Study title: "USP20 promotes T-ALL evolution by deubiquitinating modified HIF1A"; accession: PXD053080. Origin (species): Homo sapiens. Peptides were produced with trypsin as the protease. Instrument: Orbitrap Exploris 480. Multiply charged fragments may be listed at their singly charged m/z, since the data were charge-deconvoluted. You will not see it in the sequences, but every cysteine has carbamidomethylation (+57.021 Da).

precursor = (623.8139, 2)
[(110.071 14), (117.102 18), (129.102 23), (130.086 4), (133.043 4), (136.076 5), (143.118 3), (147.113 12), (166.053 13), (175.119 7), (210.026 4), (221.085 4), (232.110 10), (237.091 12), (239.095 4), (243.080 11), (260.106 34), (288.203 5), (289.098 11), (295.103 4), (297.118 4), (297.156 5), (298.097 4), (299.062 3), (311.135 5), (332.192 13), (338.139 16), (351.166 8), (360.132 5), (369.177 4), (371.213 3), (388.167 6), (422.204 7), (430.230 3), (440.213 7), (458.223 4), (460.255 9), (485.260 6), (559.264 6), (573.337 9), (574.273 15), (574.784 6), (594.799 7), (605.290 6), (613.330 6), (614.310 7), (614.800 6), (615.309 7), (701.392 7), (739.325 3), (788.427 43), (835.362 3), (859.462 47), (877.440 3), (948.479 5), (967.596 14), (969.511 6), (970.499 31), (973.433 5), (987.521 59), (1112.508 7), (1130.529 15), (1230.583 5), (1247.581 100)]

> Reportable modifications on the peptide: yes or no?
No reportable modification.

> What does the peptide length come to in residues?
Its length is 11 residues.

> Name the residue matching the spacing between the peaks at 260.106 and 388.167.
A residue mass of 128.059, that of glutamine (Q), matches the observed gap of 128.061.

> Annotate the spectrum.
129.10 = y1-H2O | 130.09 = y1-NH3 | 133.04 = Imm-C(cam) | 147.11 = y1 | 232.11 = a2 | 260.11 = b2 | 289.10 = int(CQ) | 332.19 = y3 | 360.13 = int(CQA) | 388.17 = b3 | 430.23 = y8^2 | 460.26 = y4 | 485.26 = y9-H2O^2 | 573.34 = y5 | 574.27 = y10^2 | 614.80 = precursor-H2O^2 | 615.31 = precursor-NH3^2 | 701.39 = y6 | 788.43 = y7 | 859.46 = y8 | 969.51 = y9-H2O | 970.50 = y9-NH3 | 987.52 = y9 | 1130.53 = y10-NH3

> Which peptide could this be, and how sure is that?
1) VCQASQLQGQK 99%

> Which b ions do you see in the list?
b2 and b3.

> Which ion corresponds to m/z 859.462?
At m/z 859.462: y8, corresponding to the last 8 residues (ASQLQGQK), charge 1+.

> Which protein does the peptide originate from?
A-kinase anchor protein 1, mitochondrial (AKAP1, Q92667), residues 375 to 385.